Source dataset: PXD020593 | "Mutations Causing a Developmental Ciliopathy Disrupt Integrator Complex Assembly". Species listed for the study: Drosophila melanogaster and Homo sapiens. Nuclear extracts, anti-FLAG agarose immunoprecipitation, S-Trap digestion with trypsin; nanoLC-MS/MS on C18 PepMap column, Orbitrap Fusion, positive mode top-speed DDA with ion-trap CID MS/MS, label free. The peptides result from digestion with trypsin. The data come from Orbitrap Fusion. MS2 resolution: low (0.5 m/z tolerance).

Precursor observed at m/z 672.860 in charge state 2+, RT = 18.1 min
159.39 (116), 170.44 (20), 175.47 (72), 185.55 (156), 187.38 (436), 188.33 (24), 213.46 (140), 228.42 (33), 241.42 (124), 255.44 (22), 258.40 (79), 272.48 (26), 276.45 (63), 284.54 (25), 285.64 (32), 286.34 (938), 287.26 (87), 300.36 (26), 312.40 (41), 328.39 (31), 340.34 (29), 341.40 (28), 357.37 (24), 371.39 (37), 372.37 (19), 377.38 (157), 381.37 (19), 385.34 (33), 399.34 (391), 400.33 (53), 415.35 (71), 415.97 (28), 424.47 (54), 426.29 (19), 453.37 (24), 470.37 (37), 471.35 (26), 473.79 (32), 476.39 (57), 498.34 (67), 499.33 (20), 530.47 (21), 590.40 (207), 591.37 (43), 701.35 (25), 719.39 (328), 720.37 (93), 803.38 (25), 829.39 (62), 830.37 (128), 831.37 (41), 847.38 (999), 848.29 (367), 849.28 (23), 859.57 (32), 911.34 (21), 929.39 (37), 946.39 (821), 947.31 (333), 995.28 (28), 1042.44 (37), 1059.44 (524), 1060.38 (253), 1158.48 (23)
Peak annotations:
847.38  y7
286.34  b3
946.39  y8
1059.44  y9
187.38  b2
399.34  b4
848.29  y7+i
947.31  y8+i
719.39  y6
1060.38  y9+i
590.40  y5
377.38  y3
830.37  y7-NH3
159.39  a2
720.37  y6+i
498.34  b5
829.39  y7-H2O
476.39  y4
424.47  y7²⁺
400.33  b4+i
591.37  y5+i
831.37  y7-NH3+i
371.39  a4
470.37  a5
473.79  y8²⁺
701.35  y6-H2O
530.47  y9²⁺
499.33  b5+i
381.37  b4-H2O
Top hit: DAVLVQENVTTR
Match confidence: 0.99
Other candidates: -
Monoisotopic mass: 1343.7045 Da | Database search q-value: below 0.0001 | Source protein: Uncharacterized protein, isoform D (Dmel\CG31974, M9PDQ9) | Protein positions: 136-147 | Taxon: Drosophila melanogaster | Precursor neutral mass: 1343.705 Da | Order not shown by the fragments: D1-A2, T10-R12